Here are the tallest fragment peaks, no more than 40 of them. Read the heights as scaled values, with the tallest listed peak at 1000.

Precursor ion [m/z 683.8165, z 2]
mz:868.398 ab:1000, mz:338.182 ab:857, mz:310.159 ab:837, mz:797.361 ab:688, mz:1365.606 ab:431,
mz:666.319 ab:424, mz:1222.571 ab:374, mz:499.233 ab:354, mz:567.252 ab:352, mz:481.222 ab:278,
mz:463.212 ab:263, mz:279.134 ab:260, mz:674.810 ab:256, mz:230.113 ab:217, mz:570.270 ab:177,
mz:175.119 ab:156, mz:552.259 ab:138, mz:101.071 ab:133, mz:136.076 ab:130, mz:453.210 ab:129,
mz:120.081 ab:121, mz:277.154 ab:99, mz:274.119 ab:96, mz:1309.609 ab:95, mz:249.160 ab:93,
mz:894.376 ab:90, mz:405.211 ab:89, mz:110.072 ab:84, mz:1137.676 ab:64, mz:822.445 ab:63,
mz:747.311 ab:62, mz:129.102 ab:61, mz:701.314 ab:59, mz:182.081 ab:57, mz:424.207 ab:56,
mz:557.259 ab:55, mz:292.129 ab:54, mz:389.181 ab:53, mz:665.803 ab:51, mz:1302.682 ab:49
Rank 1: GSK(+226.08)AMVNDYR
Est. probability: 0.90
Next best: none in contention
Elemental formula: C57H91N17O18S2; Calculated monoisotopic mass: 1365.6169 Da; Precursor error: +1.1 ppm; Share of listed intensity explained: 62%; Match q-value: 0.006; Order not fixed by the main ion series: none
Fragment assignments:
- y1, 175.119
- y2, 338.182
- y3, 453.210
- y4, 567.252
- y5, 666.319
- y6, 797.361
- y7, 868.398
- y8, 1222.571
- y9, 1309.609
- b3, 499.233
- b4, 570.270
- b5, 701.314
- b3-H2O, 481.222
- b4-H2O, 552.259
- prec-H2O^2, 674.810
- int(K(+226.08)AM), 557.259
- Y immonium, 136.076

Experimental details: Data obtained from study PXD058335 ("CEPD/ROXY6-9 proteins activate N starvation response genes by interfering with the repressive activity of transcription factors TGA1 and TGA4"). This one is from Arabidopsis thaliana. Proximity labeling (TurboID) was used to identify proteins near the glutaredoxin-like protein ROXY9/CEPD in Arabidopsis roots, to understand how CEPDs activate nitrogen starvation response genes through TGA1/TGA4 transcription factors. Roots from UBQ10:HA2-TurboID-ROXY9 lines (cepd quadruple mutant background) and a UBQ10:HA2-TurboID control line, grown under full-nutrition or full-to-low nitrogen transfer regimes, were biotin-labeled in 4 independent experiments. Sample conditions: strain: Col-0; material: root; treatment: biotin 150 µM, 1 h; extract: streptavidin pull-down of biotinylated proteins. Cleaved with trypsin. Instrument: Q Exactive HF. Peaks come from MaxQuant's processed lists, in which most multiply charged fragments are given as 1+.